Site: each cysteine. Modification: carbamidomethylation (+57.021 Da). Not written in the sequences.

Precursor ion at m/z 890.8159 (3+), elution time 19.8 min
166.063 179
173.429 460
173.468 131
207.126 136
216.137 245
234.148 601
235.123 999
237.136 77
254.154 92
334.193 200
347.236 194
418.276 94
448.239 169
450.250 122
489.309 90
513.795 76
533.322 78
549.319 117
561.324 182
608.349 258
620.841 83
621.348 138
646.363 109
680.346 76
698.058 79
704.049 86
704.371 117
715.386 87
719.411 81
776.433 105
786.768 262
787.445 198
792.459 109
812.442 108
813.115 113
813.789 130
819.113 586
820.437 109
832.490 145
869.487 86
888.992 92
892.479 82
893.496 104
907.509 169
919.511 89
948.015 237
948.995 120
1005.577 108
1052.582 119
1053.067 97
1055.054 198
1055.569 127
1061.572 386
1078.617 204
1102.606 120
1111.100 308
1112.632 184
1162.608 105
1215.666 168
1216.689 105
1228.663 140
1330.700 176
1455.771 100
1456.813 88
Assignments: y2 +SK at 234.148, y3 +I at 347.236, y4 +A at 418.276, y5 +A at 489.309, y8 +TTT at 792.459, y9 +T at 893.496, y11 +GK at 1078.617, y12 +H at 1215.666, y12²⁺ at 608.349, y13 +D at 1330.700, y14²⁺ +V at 715.386, y16²⁺ +GH at 812.442, y18²⁺ +TI at 919.511, y19²⁺ +G at 948.015, y21²⁺ +NI at 1061.572, y22²⁺ +V at 1111.100, y24³⁺ +PH at 819.113, b2 +SK at 216.137, b4 +PH at 450.250, b5 +V at 549.319, b7 +NI at 776.433, b12²⁺ at 621.348, b14 +VD at 1455.771, b23²⁺ at 1162.608, y21-H2O²⁺ at 1052.582, y21-NH3²⁺ at 1053.067, y22-NH3²⁺ at 1102.606, int PHV at 334.193
Suggested sequence: SKPHVNIGTIGHVDHGKTTTTAAISK
Confidence in the match: 99%
Chemical formula: C115H192N36O37 | Explained intensity: 48% | Bond coverage: 16 of 25 | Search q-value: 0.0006 | Taxon: Fusobacterium nucleatum | Order taken from the database: S1-K2, P3-H4, N6-I7, T9-I10, G11-H12, G16-K17, S25-K26

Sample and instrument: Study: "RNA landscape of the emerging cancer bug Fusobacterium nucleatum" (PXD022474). The origin of the sample is Fusobacterium nucleatum subsp. nucleatum ATCC 23726. Recorded for this sample: strain: ATCC 23726. The proteins were cleaved with trypsin. Note that the data were acquired on Orbitrap Fusion with HCD fragmentation.